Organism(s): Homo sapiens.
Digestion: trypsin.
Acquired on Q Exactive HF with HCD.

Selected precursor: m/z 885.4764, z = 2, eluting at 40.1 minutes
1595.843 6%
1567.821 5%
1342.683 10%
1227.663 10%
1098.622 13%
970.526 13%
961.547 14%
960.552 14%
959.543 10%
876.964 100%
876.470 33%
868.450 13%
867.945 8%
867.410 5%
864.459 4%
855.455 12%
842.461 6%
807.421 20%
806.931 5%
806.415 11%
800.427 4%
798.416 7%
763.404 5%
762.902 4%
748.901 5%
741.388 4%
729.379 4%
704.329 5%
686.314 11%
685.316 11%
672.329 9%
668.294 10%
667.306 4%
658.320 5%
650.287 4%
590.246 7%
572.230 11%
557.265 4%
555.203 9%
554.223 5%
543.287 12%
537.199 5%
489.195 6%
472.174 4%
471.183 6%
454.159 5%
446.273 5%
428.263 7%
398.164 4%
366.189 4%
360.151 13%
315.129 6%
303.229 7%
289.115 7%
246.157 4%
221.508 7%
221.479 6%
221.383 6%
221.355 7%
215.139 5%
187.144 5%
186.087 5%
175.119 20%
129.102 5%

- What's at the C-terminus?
  R, arginine.

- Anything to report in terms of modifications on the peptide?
  No.

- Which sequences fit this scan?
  {"ASLRDEKGALFQAHAR": 0.99}

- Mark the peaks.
  175.119 = y1, 246.157 = y2, 366.189 = y3-NH3, 428.263 = b4, 543.287 = b5, 672.329 = b6, 729.379 = y6, 741.388 = y13-NH3^2, 762.902 = b14^2, 763.404 = b14^2+i, 798.416 = b15^2, 800.427 = b7, 842.461 = y7, 876.470 = p-H2O^2, 876.964 = p-NH3^2, 970.526 = y9, 1098.622 = y10, 1227.663 = y11, 1342.683 = y12, 1595.843 = b15